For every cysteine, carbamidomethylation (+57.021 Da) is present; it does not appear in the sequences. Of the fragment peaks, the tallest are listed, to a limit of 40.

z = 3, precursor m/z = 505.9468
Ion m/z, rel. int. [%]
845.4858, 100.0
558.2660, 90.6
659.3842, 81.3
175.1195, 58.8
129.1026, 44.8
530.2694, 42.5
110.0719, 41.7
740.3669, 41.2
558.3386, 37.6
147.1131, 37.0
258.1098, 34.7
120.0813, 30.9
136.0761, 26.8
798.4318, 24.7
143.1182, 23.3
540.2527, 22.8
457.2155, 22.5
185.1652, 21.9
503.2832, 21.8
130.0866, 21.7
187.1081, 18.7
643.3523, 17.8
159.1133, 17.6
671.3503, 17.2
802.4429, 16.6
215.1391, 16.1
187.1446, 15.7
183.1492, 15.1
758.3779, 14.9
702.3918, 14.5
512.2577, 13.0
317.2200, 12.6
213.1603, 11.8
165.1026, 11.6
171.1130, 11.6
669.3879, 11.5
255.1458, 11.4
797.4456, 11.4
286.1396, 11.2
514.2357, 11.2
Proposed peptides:
#1 RGENTISVTGNVLR (secure, 99%)
Molecular formula: C62H110N22O22 | Theoretical neutral mass: 1514.8165 Da | Mass error: +1.4 ppm | Intensity explained: 59% | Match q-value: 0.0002 | Observed mass: 1514.819 Da | Order not fixed by the main ion series: R1-N4, G10-L13
Explained peaks: 159.1133 -> int SV-CO, 175.1195 -> y1, 185.1652 -> int VL-CO, 187.1081 -> int SV, 187.1446 -> int TI-CO, 213.1603 -> int VL, 215.1391 -> int TI, 457.2155 -> b4, 530.2694 -> a5, 540.2527 -> b5-H2O, 558.2660 -> b5, 558.3386 -> y5, 643.3523 -> y12-NH3^2+, 659.3842 -> y6, 671.3503 -> b6, 740.3669 -> b7-H2O, 758.3779 -> b7, 845.4858 -> y8

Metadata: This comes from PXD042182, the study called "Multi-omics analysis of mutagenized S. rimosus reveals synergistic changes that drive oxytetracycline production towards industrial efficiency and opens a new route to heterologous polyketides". Source species: Streptomyces rimosus subsp. rimosus. Sample conditions: material: cells. Proteins were cut into peptides with trypsin. MS/MS acquired on Q Exactive HF. These are deconvoluted peaks, so an ion of higher charge, the precursor included, can appear at its 1+ m/z.